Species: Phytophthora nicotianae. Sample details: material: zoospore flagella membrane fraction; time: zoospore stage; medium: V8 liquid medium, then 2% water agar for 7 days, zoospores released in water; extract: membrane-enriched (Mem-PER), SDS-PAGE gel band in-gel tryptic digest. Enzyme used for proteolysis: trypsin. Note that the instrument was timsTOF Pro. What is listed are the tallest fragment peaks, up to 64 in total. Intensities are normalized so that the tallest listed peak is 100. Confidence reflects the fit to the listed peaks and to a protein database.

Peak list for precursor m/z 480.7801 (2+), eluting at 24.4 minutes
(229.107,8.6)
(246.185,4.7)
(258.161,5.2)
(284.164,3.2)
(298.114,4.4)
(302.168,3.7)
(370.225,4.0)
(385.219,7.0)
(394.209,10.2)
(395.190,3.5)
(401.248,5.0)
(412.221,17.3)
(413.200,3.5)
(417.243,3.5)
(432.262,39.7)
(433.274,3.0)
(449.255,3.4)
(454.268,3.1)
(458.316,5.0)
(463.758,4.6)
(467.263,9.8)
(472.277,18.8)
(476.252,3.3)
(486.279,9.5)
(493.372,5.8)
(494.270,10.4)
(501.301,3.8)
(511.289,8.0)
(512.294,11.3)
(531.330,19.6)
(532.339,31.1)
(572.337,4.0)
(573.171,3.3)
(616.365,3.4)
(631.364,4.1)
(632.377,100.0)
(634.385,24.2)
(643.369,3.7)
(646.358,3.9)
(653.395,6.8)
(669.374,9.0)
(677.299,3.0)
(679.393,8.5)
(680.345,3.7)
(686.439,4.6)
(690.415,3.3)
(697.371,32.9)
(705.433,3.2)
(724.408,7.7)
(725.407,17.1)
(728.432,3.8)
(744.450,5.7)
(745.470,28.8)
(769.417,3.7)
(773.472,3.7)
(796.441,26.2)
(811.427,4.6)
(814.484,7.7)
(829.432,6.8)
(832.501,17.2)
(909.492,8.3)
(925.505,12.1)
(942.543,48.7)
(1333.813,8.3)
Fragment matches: 632.377 = y5; 432.262 = y3; 697.371 = b6-18; 745.470 = y6; 796.441 = b7-18; 531.330 = y4; 472.277 = p-17^2; 412.221 = b4-18; 832.501 = y7; 511.289 = b5-18; 814.484 = y7-18; 246.185 = y2; 728.432 = y6-17; 413.200 = b4-17
Peptide: QSLTVWVK
Confidence in the match: 0.99
Mods: none; Monoisotopic mass: 959.5440 Da; Precursor error: +1.7 ppm; Bonds covered: 6 of 7; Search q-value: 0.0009; Precursor neutral mass: 959.546 Da